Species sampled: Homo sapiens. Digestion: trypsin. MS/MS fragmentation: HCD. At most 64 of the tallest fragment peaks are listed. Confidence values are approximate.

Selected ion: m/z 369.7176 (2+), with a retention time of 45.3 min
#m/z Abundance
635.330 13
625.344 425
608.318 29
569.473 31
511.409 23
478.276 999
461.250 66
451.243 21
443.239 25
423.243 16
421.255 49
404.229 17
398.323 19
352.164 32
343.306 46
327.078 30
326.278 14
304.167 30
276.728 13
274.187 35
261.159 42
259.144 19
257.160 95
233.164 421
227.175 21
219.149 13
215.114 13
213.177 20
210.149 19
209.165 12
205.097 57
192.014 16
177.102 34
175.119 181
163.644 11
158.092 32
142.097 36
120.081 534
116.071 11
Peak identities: y1 +R at 175.119, y2 +V at 274.187, y3 +F at 421.255, y4 +G at 478.276, y5 +F at 625.344, b2 +LF at 261.159, y1-NH3 at 158.092, y2-NH3 at 257.160, y3-NH3 at 404.229, y4-NH3 at 461.250, y5-NH3 at 608.318, a2 at 233.164, internal FG-CO at 177.102, internal FG at 205.097, internal GFV at 304.167, internal FGF at 352.164, imm F at 120.081
Hits:
1. LFGFVR	almost certain, 99%
Mods: none | Monoisotopic mass: 737.4224 Da | Matched intensity: 87% | Neutral mass: 737.421 Da | Order taken from the database: none